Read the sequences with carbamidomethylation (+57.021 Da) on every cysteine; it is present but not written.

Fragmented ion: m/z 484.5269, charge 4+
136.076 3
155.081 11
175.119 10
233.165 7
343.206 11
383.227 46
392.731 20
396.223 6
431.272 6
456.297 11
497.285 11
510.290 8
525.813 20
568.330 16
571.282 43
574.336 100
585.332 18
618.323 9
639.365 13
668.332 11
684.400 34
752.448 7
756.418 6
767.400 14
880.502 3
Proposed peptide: FITAQGAVPGIQLAHAGRK
Probability: 90%
Modified residues: none
Calculated mass: 1934.0850 Da
Precursor error: -3.4 ppm
Backbone bonds with an ion: 8 of 18
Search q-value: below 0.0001
Protein match: Xenobiotic reductase (PP_1478, Q88MU0)
Protein positions: 88-106
Measured neutral mass: 1934.078 Da
Order not shown by the fragments: F1-G6, A7-V8, G10-I11, A16-K19
Ion assignments:
* 574.34 = y11^2
* 383.23 = y11^3
* 525.81 = y10^2
* 568.33 = y5
* 639.37 = y6
* 155.08 = int. PG
* 343.21 = y3-NH3
* 618.32 = b6
* 752.45 = y7
* 233.17 = a2
* 396.22 = int. PGIQ
* 431.27 = y4
* 880.50 = y8

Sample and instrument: Species: Pseudomonas putida KT2440. Experimental condition: strain: PaW85 (KT2440 isogenic); material: whole cells; genotype: rluA deletion; medium: M9 glucose + casamino acids; time: mid-log phase. Protease used: trypsin. Instrument: LTQ Orbitrap XL.